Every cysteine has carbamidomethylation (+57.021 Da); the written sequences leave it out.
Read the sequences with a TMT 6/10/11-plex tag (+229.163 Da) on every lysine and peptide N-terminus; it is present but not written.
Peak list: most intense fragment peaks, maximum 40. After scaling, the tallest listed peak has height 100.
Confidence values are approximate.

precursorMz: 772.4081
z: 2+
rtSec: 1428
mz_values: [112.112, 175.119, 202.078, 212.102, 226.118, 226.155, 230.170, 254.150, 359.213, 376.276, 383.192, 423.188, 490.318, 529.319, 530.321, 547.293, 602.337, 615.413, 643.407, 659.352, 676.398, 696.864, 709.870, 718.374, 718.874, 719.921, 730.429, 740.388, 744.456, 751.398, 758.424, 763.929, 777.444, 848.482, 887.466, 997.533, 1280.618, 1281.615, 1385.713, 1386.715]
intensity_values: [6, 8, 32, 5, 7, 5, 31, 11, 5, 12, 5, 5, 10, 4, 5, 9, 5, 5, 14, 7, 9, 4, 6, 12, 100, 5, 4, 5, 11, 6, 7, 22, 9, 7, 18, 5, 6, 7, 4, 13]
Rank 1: TTDFVCQSK
Probability correct: 0.30
Runners-up: none
Measured neutral mass: 1542.802 Da
Assigned peaks:
ion	m/z
intact tag	230.17
y1	376.28
b3	547.29
y4	751.40
y6	997.53

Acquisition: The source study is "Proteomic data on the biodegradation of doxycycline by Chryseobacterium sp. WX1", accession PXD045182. The specimen is from Chryseobacterium sp. P567. Sample details: strain: WX1; material: cells; time: 24 h; medium: doxycycline degradation medium. Digest: trypsin. Precursors were fragmented using HCD; instrument: Orbitrap Exploris 480.